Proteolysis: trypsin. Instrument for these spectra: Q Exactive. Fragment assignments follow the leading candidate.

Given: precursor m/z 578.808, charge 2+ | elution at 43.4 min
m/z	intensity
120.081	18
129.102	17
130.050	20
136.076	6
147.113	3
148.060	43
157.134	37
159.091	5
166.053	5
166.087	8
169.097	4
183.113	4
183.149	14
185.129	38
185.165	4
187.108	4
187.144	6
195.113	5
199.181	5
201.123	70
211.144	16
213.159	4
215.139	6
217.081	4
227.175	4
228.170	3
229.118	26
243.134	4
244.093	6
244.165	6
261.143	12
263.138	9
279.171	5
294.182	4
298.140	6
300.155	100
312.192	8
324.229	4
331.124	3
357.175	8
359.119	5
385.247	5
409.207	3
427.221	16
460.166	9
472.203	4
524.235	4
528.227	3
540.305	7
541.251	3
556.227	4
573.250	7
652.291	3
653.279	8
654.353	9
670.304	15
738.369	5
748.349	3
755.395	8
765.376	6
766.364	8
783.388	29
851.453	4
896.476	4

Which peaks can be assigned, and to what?
148.060 = y1 +E, 261.143 = y2 +I, 211.144 = b2 +LP, 324.229 = b3 +I, 540.305 = b5 +TD, 654.353 = b6 +N, 783.388 = b7 +E, 896.476 = b8 +L, 130.050 = y1-H2O, 243.134 = y2-H2O, 765.376 = b7-H2O, 766.364 = b7-NH3, 183.149 = a2, 755.395 = a7, 294.182 = int. PIT-H2O, 312.192 = int. PIT, 331.124 = int. TDN, 357.175 = int. NEL, 359.119 = int. DNE, 427.221 = int. PITD, 460.166 = int. TDNE, 472.203 = int. DNEL, 670.304 = int. PITDNE

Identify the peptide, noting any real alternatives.
LPITDNELIE [95%]

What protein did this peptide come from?
60S ribosomal protein (AA0117_g6745, A0A177D905, Alternaria alternata), residues 167 to 176; the same sequence is also encoded elsewhere (other genes: 2).